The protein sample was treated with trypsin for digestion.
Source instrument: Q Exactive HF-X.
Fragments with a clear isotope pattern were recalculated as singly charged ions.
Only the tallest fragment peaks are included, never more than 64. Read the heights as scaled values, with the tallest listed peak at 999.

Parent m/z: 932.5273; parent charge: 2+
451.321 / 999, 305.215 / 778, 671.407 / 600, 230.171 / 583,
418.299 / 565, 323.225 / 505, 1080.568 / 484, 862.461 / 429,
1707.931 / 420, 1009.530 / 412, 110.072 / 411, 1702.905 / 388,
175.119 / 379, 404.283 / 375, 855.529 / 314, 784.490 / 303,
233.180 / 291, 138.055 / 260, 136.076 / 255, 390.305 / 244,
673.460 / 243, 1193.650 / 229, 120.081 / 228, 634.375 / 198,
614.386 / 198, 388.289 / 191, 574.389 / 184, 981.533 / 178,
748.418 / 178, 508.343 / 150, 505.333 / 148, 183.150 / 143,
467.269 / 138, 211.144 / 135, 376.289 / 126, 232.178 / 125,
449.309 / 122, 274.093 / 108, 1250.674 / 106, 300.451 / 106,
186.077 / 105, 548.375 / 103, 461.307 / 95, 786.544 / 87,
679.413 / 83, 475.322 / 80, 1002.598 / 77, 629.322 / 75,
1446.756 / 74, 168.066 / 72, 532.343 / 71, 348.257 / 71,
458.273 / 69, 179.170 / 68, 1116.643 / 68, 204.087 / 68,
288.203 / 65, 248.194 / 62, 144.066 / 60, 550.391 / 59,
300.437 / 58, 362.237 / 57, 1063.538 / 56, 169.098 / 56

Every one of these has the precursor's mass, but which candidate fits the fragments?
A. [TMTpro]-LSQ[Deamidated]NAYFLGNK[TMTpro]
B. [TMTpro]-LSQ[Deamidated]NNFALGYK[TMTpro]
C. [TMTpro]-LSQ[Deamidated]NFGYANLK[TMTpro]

It's B: [TMTpro]-LSQ[Deamidated]NNFALGYK[TMTpro]. Matched ions (b and y): 7 for A, 17 for B and 7 for C.

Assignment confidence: 95%
Fragment matches:
451.32	y1
305.22	tag ion
671.41	y3
418.30	b1
1080.57	b7
862.46	b5
1009.53	b6
855.53	y5
784.49	y4
136.08	imm(Y)
390.31	a1
1193.65	b8
120.08	imm(F)
634.38	b3
614.39	y2
981.53	a6
748.42	b4
505.33	b2
1250.67	b9
1002.60	y6
1446.76	y10
1116.64	y7
1063.54	b7-NH3